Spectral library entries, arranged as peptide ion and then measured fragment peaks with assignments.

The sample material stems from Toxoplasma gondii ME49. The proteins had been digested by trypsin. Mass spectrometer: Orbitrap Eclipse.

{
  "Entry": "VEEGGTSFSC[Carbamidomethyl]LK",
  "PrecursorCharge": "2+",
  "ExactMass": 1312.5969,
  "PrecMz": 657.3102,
  "peakList": [[1085.4938, 100, "y10"], [956.4531, 93, "y9"], [201.1234, 88, "a2"], [229.1185, 76, "b2"], [120.0806, 47, "imm F"], [741.3596, 46, "y6"], [979.4944, 35], [654.3304, 32, "y5"], [507.2639, 30, "y4"], [1067.4784, 30, "y10-H2O"], [1214.5437, 25, "y11"], [694.3669, 22], [950.4986, 18], [899.4312, 18, "y8"], [586.3215, 17], [787.4450, 16], [420.2307, 16, "y3"], [842.4171, 15, "y7"], [244.0939, 15, "internal-EGG"], [147.1126, 15, "y1"], [848.3709, 14], [622.8316, 14], [136.0760, 14], [346.1393, 13], [1166.5885, 13], [110.0709, 13], [949.4930, 12], [102.0550, 12, "imm E"], [315.1307, 11], [298.1038, 11], [778.3369, 11], [486.3561, 10], [509.3104, 10], [217.1008, 10], [207.1123, 10], [259.0923, 10, "internal-EE"], [129.1018, 8, "y1-H2O"], [136.0885, 8], [101.0704, 7], [108.1944, 6]]
}
Conf.: 90%